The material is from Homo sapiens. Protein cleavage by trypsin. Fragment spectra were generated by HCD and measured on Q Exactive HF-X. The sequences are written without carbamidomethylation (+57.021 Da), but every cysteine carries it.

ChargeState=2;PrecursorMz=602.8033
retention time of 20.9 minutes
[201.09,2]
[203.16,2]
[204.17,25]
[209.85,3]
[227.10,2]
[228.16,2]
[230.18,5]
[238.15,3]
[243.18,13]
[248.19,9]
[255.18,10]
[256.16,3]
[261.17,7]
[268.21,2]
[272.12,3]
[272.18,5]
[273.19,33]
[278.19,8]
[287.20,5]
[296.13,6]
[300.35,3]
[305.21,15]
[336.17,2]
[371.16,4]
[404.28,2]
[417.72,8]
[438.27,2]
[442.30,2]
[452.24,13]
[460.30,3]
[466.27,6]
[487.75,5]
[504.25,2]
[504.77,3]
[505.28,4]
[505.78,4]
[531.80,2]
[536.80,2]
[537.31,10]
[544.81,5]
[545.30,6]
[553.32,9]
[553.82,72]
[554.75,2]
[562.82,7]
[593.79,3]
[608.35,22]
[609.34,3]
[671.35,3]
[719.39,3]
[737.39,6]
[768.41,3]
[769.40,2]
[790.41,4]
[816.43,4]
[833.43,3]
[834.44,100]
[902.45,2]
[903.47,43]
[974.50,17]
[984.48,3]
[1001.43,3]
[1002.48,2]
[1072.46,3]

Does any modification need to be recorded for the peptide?
Yes. Modification entry: a SILAC label on K1, phosphorylation on S3 and a heavy SILAC label on R11.

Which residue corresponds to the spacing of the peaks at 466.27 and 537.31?
A gap of 71.04 fits alanine (A), residue mass 71.04.

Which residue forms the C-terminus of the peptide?
R, arginine.

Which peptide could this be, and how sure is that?
K(+4)AS(ph)PEAASTPR(+6), very high, 99%

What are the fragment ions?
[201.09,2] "internal-EA"
[203.16,2] "unknown"
[204.17,25] "b2"
[209.85,3] "unknown"
[227.10,2] "internal-PE"
[228.16,2] "unknown"
[230.18,5] "unknown"
[238.15,3] "unknown"
[243.18,13] "unknown"
[248.19,9] "unknown"
[255.18,10] "unknown"
[256.16,3] "unknown"
[261.17,7] "y2-17"
[268.21,2] "unknown"
[272.12,3] "internal-EAA"
[272.18,5] "unknown"
[273.19,33] "b3-98"
[278.19,8] "y2"
[287.20,5] "unknown"
[296.13,6] "unknown"
[300.35,3] "unknown"
[305.21,15] "unknown"
[336.17,2] "unknown"
[371.16,4] "b3"
[404.28,2] "unknown"
[417.72,8] "y8^2"
[438.27,2] "unknown"
[442.30,2] "unknown"
[452.24,13] "y9-98^2"
[460.30,3] "unknown"
[466.27,6] "y4"
[487.75,5] "y10-98^2"
[504.25,2] "unknown"
[504.77,3] "unknown"
[505.28,4] "unknown"
[505.78,4] "unknown"
[531.80,2] "unknown"
[536.80,2] "unknown"
[537.31,10] "y5"
[544.81,5] "unknown"
[545.30,6] "unknown"
[553.32,9] "unknown"
[553.82,72] "precursor-98^2"
[554.75,2] "unknown"
[562.82,7] "unknown"
[593.79,3] "precursor-18^2"
[608.35,22] "y6"
[609.34,3] "unknown"
[671.35,3] "unknown"
[719.39,3] "y7-18"
[737.39,6] "y7"
[768.41,3] "unknown"
[769.40,2] "unknown"
[790.41,4] "unknown"
[816.43,4] "y8-18"
[833.43,3] "unknown"
[834.44,100] "y8"
[902.45,2] "unknown"
[903.47,43] "y9-98"
[974.50,17] "y10-98"
[984.48,3] "unknown"
[1001.43,3] "y9"
[1002.48,2] "unknown"
[1072.46,3] "y10"

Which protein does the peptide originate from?
Protein PML (PML, P29590), residues 401 to 411.

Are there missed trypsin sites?
There are none.

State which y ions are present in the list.
y2, y4, y5, y6, y7, y8, y9 and y10.

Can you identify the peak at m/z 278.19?
m/z 278.19 is y2: the last 2 residues (PR), charge 1+.